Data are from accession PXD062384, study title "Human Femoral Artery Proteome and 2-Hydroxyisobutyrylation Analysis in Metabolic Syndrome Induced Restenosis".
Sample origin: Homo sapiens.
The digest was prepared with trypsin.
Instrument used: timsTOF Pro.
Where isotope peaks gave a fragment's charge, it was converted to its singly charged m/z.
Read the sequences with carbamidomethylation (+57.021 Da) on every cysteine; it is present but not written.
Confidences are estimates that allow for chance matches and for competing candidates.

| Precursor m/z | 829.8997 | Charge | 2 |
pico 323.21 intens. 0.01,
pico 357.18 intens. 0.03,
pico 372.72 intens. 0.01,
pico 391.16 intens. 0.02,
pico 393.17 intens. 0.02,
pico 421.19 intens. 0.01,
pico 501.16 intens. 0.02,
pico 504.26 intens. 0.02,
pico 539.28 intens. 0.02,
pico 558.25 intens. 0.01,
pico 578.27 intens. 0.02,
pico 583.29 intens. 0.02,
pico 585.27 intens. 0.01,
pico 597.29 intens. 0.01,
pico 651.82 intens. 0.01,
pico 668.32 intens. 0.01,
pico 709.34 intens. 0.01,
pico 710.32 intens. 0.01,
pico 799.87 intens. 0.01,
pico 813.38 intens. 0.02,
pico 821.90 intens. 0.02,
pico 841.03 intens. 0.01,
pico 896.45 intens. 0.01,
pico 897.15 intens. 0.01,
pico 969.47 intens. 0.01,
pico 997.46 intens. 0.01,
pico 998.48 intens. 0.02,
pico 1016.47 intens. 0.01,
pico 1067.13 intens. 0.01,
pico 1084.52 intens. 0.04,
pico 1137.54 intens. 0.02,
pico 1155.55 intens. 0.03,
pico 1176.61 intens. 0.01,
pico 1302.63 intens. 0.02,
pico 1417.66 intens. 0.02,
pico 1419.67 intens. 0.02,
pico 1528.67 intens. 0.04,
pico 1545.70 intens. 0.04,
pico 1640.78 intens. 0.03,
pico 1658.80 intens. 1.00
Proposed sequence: LQDFASTVEALEEGK + a sodium ion in place of a proton (+21.982 Da) (site open)
Estimated confidence: strong
Other possibilities: none found
Species: Homo sapiens | Observed mass: 1657.785 Da
Annotation: 597.29 [y5]; 668.32 [y6]; 896.45 [y8]; 1084.52 [y10]; 1155.55 [y11]; 578.27 [y11++]; 1302.63 [y12]; 651.82 [y12++]; 1417.66 [y13]; 709.34 [y13++]; 1545.70 [y14]; 357.18 [b3]; 1137.54 [y11-H2O]; 1528.67 [y14-NH3]; 558.25 [b5-NH3]; 1658.80 [prec]